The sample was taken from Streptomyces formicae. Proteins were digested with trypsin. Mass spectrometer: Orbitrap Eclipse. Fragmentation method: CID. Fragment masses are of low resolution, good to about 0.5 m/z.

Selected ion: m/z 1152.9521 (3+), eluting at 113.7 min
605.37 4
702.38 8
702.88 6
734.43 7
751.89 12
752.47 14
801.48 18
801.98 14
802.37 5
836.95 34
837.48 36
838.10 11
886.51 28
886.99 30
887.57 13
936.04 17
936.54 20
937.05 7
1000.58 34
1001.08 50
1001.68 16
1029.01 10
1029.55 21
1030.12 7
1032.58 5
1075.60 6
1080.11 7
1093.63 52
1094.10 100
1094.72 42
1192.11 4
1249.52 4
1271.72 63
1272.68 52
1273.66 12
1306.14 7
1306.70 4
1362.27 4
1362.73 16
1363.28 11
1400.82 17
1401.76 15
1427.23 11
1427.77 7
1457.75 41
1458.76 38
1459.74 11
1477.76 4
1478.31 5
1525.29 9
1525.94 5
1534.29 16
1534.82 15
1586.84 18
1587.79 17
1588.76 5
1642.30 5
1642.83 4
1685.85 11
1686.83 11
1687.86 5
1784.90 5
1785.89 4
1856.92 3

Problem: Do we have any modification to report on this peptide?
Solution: Yes, it carries a TMTpro tag on the N-terminus.

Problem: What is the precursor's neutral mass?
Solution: Taking the proton mass 1.00728 off the m/z and then multiplying by 3 gives 3455.834 Da.

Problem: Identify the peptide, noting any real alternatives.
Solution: (+304.21)-TVHYGIVAEEVVAVVEGEPVDLIETLSER, 0.99

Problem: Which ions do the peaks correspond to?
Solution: y5 at 605.37; b10^2+ at 702.38; y6 at 734.43; b11^2+ at 751.89; b12^2+ at 801.48; b13^2+ at 836.95; b14^2+ at 886.99; b15^2+ at 936.04; b16^2+ at 1000.58; b17^2+ at 1029.55; y9 at 1075.60; b18^2+ at 1093.63; b21^2+ at 1249.52; y11 at 1271.72; y11 M+1 at 1272.68; b23^2+ at 1362.73; y12 at 1400.82; y12 M+1 at 1401.76; b24^2+ at 1427.23; y13 at 1457.75; y13 M+1 at 1458.76; b26^2+ at 1534.29; y14 at 1586.84; y14 M+1 at 1587.79; b28^2+ at 1642.30; y15 at 1685.85; y15 M+1 at 1686.83; y16 at 1784.90; y16 M+1 at 1785.89

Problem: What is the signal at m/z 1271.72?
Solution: The peak at m/z 1271.72 is the ion y11, which here means the last 11 residues (PVDLIETLSER), charge 1+.